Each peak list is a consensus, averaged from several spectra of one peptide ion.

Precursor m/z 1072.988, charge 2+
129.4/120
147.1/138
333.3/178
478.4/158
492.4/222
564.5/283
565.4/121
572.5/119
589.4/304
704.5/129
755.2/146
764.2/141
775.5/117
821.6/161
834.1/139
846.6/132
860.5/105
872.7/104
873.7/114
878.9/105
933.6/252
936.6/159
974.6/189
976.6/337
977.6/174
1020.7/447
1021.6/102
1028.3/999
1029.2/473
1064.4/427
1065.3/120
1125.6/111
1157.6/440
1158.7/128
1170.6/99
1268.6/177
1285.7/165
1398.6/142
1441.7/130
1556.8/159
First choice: SSVDDDQLQHSSAADQQSVK (prob. 0.99)
Explained intensity: 54% | Bonds covered: 14 of 19 | Residues whose order the peaks leave open: S1-V3, S18-K20
Fragment matches:
129.4/120 (?)
147.1/138 (a2+ or y1+)
333.3/178 (y3+)
478.4/158 (?)
492.4/222 (?)
564.5/283 (?)
565.4/121 (?)
572.5/119 (?)
589.4/304 (y5+)
704.5/129 (y6+)
755.2/146 (y14-H2O++)
764.2/141 (y14++)
775.5/117 (y7+)
821.6/161 (y15++)
834.1/139 (?)
846.6/132 (y8+)
860.5/105 (b8+)
872.7/104 (?)
873.7/114 (?)
878.9/105 (y16++)
933.6/252 (y9+)
936.6/159 (y17++)
974.6/189 (?)
976.6/337 (?)
977.6/174 (?)
1020.7/447 (y10+)
1021.6/102 (y10+ 13C)
1028.3/999 (?)
1029.2/473 (?)
1064.4/427 (prec-H2O++)
1065.3/120 (?)
1125.6/111 (b10+)
1157.6/440 (y11+)
1158.7/128 (y11+ 13C)
1170.6/99 (?)
1268.6/177 (y12-NH3+)
1285.7/165 (y12+)
1398.6/142 (y13+)
1441.7/130 (b14+)
1556.8/159 (b15+)

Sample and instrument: The sample comes from Zea mays. Fragmented by HCD. Fragment masses are of low resolution, good to about 0.5 m/z.